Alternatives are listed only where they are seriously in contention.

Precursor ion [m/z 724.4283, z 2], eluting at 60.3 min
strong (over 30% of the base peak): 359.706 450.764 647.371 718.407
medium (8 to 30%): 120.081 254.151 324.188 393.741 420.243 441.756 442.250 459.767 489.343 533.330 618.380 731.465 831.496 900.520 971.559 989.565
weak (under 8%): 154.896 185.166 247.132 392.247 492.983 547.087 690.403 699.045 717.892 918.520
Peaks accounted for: 247.132 [y2+ +LD]; 420.243 [b1+ +(tmtpro)-D]; 533.330 [b2+ +L]; 647.371 [b3+ +N]; 718.407 [b4+ +A]; 831.496 [b5+ +L]; 918.520 [b6+ +S]; 989.565 [b7+ +A]; 900.520 [b6-H2O+]; 971.559 [b7-H2O+]; 392.247 [a1+]
First choice: (tmtpro)-DLNALSALVLD
Confidence in the match: high
Chemical formula: C58[13C]7H111N13[15N]2O21
Mass error: +11.5 ppm
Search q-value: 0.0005
From protein: NEDD4-binding protein 1 (N4bp1, Q6A037)
Position in protein: 883-893
Precursor neutral mass: 1446.842 Da

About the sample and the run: The sample originates from Mus musculus. Conditions of this sample: material: medial prefrontal cortex. The digestion used trypsin. Instrument: Orbitrap Fusion Lumos.